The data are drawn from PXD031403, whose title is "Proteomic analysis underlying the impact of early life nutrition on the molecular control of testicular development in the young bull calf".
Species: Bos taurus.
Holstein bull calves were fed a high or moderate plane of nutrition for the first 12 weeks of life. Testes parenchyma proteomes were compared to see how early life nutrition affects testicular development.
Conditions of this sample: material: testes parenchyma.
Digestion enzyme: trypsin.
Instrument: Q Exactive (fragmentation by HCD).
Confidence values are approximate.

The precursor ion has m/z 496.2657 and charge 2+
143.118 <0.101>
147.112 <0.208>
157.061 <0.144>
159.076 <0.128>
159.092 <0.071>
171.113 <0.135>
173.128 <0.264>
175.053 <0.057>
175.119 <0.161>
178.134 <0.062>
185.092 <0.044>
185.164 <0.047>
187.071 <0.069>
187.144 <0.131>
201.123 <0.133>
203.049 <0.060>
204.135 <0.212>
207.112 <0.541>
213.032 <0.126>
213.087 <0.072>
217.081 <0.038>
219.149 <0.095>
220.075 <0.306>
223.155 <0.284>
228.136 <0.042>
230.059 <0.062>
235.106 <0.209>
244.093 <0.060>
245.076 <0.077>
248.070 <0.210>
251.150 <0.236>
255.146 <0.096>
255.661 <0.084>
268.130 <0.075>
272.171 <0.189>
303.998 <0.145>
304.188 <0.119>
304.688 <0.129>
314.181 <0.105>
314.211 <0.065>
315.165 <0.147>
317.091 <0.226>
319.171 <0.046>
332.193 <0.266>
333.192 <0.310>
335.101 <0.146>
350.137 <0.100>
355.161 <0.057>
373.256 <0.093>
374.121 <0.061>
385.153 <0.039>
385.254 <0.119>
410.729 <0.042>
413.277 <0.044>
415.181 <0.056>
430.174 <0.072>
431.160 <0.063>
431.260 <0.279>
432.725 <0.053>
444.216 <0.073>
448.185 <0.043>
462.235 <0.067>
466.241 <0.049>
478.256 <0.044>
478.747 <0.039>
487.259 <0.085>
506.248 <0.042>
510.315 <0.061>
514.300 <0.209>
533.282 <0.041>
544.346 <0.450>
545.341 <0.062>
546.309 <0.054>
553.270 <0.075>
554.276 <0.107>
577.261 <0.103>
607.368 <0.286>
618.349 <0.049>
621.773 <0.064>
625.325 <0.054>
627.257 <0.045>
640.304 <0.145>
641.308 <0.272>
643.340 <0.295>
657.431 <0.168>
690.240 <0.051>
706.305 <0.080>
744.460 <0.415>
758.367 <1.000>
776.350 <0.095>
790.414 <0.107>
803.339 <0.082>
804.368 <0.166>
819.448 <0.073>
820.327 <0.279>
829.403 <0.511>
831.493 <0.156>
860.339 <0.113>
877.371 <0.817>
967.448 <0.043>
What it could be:
- C[+57.0215]SSILVQGK 0.99
Elemental formula: C41H74N12O14S
Calculated monoisotopic mass: 990.5168 Da
Annotated peaks: 147.112 -> y1 +K, 204.135 -> y2 +G, 332.193 -> y3 +Q, 431.260 -> y4 +V, 544.346 -> y5 +L, 657.431 -> y6 +I, 744.460 -> y7 +S, 831.493 -> y8 +S, 248.070 -> b2 +C[+57.0215]S, 335.101 -> b3 +S, 448.185 -> b4 +I, 314.181 -> y3-H2O, 315.165 -> y3-NH3, 230.059 -> b2-H2O, 317.091 -> b3-H2O, 430.174 -> b4-H2O, 220.075 -> a2, 487.259 -> prec-H2O++, 413.277 -> int(SILV)